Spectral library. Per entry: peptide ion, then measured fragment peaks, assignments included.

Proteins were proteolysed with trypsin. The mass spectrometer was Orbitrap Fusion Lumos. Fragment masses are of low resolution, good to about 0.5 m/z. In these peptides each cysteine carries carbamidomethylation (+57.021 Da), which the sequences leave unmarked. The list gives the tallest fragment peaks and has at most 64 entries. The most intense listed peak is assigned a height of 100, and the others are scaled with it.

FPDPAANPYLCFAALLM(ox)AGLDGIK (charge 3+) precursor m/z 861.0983
120.13 100 = Imm-F
130.06 10 = y1-NH3
133.07 29
147.21 19 = y1
219.20 15
233.15 8
261.13 9
280.21 12
308.22 12
317.29 26 = y3
379.15 27
405.70 16
432.26 19 = y4
435.27 11
467.35 15 = y9++
473.51 42
487.39 28
528.35 9 = y5-NH3 or b5
534.31 14
543.88 48 = b10++
545.35 13 = y5
552.42 17
566.23 8
578.43 57
599.34 17 = b6
602.40 38 = y6
603.40 9 = y6 13C
623.93 47 = b11++
649.23 11
652.05 47
673.40 43 = y7
674.35 15 = y7 13C
696.30 11 = b7-NH3
697.30 18 = b12++
697.92 13
713.30 56 = b7
714.31 17 = b7 13C
733.10 58 = b13++
756.43 24
757.44 8
762.39 12
768.27 12 = b14++
768.92 14
820.41 58 = y8
821.42 18 = y8 13C
869.52 28
870.49 12
933.52 58 = y9
934.52 20 = y9 13C
973.38 30 = b9
974.35 10 = b9 13C
982.58 13
1046.63 29 = y10
1047.61 13 = y10 13C
1053.62 14
1086.52 40 = b10
1087.52 16 = b10 13C
1117.62 27 = y11
1118.57 13 = y11 13C
1155.51 20
1156.59 11
1188.64 13 = y12
1246.47 20 = b11
1247.48 12 = b11 13C
Posterior probability: 95%

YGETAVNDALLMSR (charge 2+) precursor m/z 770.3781
110.13 24
120.14 35
136.12 100
147.14 26
159.10 27
169.14 54
175.21 53 = y1
185.17 26
187.17 40
197.20 26
212.10 28
213.23 27
215.13 46
221.19 47 = b2
227.16 28
231.16 29
288.18 29
292.25 55
311.17 33
341.19 40
350.15 40 = b3
351.15 25
363.24 29
389.31 35
401.20 26
411.32 26
416.32 26
433.34 25 = b4-H2O
494.19 32
504.27 34 = b5-H2O
506.33 36 = y4
509.48 25
525.39 25
556.29 26
570.70 30
582.40 25
642.48 28
653.41 24
654.47 25
655.25 41
690.37 38 = y6
738.60 34
752.43 81
753.24 31
761.25 53 = precursor-H2O++
762.07 60
789.80 32
805.48 28 = y7
810.58 25
829.38 25
894.88 39
909.21 31
915.49 26
919.50 87 = y8
965.49 28
966.50 29
967.53 29
979.48 46
980.52 44
1018.54 64 = y9
1031.48 45
1089.56 47 = y10
1178.74 25
1249.66 26
Posterior probability: 99%

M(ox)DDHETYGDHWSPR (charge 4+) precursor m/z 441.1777
102.14 10
110.08 100 = Imm-H
120.16 11 = a1
129.17 7
130.06 21
136.15 43 = Imm-Y
147.15 19
159.05 36 = Imm-W
175.10 24 = y1
195.13 8
212.17 12
213.11 11
226.09 13
235.26 8
236.24 7
237.22 13
241.21 16
251.23 14
255.19 9 = y2-NH3
264.84 11
267.10 13
272.23 20 = y2
290.63 10
294.24 8
295.29 7
310.23 10
314.13 10
341.75 33 = y5++
342.50 8
350.27 12
356.02 9
359.25 55 = y3
360.28 8 = y3 13C
361.30 10
385.42 11
390.16 9
399.56 11
418.45 34
419.44 10
420.85 7
423.15 13
427.96 52 = y7++
432.43 11
433.27 8
451.31 10
462.35 10
489.31 21
497.17 7 = b4-H2O
499.93 7
509.10 22
509.84 15
527.19 11
532.56 8
536.61 8
542.41 7
545.34 70 = y4
546.30 22 = y4 13C
559.93 18 = y9++
614.58 7
615.48 8 = y10-H2O++
624.18 7 = y10++
682.36 12 = y5
699.37 35
854.37 11 = y7
Posterior probability: 99%